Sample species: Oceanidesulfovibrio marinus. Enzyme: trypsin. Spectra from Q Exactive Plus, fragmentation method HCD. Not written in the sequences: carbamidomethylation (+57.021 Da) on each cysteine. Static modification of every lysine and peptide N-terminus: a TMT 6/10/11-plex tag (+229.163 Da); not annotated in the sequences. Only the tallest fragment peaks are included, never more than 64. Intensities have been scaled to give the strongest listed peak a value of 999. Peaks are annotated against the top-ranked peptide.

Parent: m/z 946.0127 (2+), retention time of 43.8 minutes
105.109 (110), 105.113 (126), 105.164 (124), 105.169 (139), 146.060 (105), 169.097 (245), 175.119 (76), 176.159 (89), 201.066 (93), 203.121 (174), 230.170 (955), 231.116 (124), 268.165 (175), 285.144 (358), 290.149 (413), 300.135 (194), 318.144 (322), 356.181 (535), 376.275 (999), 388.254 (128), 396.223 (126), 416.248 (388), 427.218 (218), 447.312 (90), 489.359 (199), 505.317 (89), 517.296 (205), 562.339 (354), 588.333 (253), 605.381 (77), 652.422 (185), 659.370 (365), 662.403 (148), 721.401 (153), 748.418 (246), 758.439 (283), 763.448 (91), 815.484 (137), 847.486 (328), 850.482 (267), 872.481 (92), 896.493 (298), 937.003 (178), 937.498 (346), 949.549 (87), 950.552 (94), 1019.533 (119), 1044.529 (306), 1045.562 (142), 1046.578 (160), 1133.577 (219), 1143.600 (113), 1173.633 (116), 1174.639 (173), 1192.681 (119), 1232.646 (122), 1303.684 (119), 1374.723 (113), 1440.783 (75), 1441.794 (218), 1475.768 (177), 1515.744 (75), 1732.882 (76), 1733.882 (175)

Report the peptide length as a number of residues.
13 residues.

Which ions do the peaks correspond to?
376.275 y1, 230.170 whole tag, 416.248 b1, 659.370 b4, 562.339 y3, 937.498 p-17^2, 847.486 y5, 1044.529 b8, 758.439 b5, 588.333 b3, 748.418 y4, 1133.577 y8, 517.296 b2, 937.003 p-18^2, 1475.768 y12, 388.254 a1, 1232.646 y9, 1303.684 y10, 1019.533 y7, 1374.723 y11, 1143.600 b9, 872.481 b6, 505.317 y2, 1515.744 b12

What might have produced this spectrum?
- WTAAVNGDVWGEK (confidence 99%)

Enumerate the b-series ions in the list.
b1, b2, b3, b4, b5, b6, b8, b9 and b12.